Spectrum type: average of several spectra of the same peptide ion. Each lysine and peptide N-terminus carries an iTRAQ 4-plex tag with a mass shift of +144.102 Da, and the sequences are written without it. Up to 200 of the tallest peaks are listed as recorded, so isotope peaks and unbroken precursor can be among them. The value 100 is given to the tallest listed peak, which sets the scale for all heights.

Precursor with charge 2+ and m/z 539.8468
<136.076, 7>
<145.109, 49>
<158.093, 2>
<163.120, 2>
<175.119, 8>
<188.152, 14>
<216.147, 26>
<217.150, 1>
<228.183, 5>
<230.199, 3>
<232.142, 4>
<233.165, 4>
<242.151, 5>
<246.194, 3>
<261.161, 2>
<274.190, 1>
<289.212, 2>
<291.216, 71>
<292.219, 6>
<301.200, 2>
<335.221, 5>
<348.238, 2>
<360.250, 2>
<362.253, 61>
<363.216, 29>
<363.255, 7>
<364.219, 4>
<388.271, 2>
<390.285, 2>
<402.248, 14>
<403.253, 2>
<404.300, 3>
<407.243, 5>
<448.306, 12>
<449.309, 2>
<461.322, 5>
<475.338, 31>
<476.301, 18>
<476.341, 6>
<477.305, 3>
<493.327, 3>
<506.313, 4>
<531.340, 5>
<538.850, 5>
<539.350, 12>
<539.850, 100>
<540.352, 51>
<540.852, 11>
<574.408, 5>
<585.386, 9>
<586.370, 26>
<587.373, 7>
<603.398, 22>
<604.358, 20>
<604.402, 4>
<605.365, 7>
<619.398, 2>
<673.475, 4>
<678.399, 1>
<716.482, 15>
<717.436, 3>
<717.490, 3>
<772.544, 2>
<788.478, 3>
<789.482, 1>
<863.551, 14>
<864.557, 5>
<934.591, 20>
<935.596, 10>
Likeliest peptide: AFIQLAK - almost certain, 99%
Mods: only the fixed ones
Chemical formula: C46[13C]6H87N11[15N]2O11
Calculated monoisotopic mass: 1077.6790 Da
Explained intensity: 78%
Bonds covered: 6 of 6
Peak annotations:
* 291.216 = y1 +K
* 362.253 = y2 +A
* 475.338 = y3 +L
* 603.398 = y4 +Q
* 716.482 = y5 +I
* 863.551 = y6 +F
* 216.147 = b1 +A
* 363.216 = b2 +F
* 476.301 = b3 +I
* 604.358 = b4 +Q
* 788.478 = b6 +LA
* 274.190 = y1-NH3
* 585.386 = y4-H2O
* 188.152 = a1
* 335.221 = a2
* 448.306 = a3
* 531.340 = precursor-NH3²⁺
* 539.850 = precursor²⁺
* 233.165 = int(FI-CO)
* 242.151 = int(IQ)
* 261.161 = int(FI)
* 145.109 = cleaved tag
* 217.150 = b1 M+1
* 292.219 = y1 M+1
* 363.255 = y2 M+1
* 364.219 = b2 M+1
* 449.309 = a3 M+1
* 476.341 = y3 M+1
* 477.305 = b3 M+1
* 540.352 = precursor²⁺ M+1
* 540.852 = precursor²⁺ M+2
* 604.402 = y4 M+1
* 605.365 = b4 M+1
* 717.490 = y5 M+1
* 789.482 = b6 M+1
* 864.557 = y6 M+1

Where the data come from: The biological source of the sample is Plasmodium falciparum. Fragmentation = HCD.